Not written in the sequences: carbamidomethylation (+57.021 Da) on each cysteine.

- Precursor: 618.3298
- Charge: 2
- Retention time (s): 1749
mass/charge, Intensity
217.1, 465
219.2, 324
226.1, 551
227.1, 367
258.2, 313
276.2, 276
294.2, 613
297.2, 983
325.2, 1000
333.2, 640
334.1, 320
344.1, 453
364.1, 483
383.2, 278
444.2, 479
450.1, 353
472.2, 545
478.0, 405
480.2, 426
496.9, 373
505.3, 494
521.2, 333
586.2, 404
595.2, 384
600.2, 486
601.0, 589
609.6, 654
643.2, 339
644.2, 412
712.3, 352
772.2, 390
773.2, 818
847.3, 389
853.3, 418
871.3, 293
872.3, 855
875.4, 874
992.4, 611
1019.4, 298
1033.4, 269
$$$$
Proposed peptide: LIREEAYWR
Conf.: almost certain, 99%
PTMs: none
Molecular formula: C57H86N16O15
Monoisotopic mass: 1234.6459 Da
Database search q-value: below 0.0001
Protein: Plipastatin synthase subunit C (ppsC, P39847)
Position in protein: 2273-2281
Organism: Bacillus subtilis
Peak identities: y4 = 595.2 | y6 = 853.3 | y7²⁺ = 505.3 | b3 = 383.2 | b6 = 712.3 | b7 = 875.4 | a8 = 1033.4 | parent-H2O²⁺ = 609.6

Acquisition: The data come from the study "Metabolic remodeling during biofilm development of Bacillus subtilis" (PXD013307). Organism(s): Bacillus subtilis subsp. subtilis NCIB 3610 = ATCC 6051 = DSM 10. Protein digestion was performed with trypsin. Fragment ions were generated by HCD. Fragment masses are of low resolution, good to about 0.5 m/z.